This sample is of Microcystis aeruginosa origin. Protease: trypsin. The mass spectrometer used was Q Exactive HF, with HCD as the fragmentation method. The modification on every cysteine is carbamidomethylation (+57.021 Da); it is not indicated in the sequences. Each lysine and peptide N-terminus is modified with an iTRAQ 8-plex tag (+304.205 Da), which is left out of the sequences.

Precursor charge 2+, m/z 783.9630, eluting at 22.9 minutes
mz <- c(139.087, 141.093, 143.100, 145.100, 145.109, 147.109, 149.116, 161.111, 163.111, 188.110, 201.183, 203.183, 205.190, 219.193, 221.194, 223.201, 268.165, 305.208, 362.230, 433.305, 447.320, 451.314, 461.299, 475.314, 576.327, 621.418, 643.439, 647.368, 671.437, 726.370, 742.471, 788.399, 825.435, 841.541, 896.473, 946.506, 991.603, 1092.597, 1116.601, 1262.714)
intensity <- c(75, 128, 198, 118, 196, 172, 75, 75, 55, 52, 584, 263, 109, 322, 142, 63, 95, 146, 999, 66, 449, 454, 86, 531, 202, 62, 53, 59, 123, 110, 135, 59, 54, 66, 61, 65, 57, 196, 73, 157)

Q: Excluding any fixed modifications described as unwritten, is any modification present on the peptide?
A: No, there is none to report.

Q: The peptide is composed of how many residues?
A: A total of 9 residues.

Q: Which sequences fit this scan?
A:
- GLPVAVCDK [90%]

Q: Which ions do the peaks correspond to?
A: y1 (451.314), y3 (726.370), y4 (825.435), y5 (896.473), y7 (1092.597), b1 (362.230), b2 (475.314), b4 (671.437), b5 (742.471), b6 (841.541), b8 (1116.601), y1-18 (433.305), a2 (447.320), a4 (643.439), internal PVA (268.165), intact tag (305.208)

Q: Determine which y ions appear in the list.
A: y1, y3, y4, y5 and y7.

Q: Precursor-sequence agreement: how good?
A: The m/z should be 783.9603 in theory, so the error is +3.4 ppm.

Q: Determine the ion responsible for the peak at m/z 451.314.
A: Ion y1 is the peak at m/z 451.314: the last residue (K), charge 1+.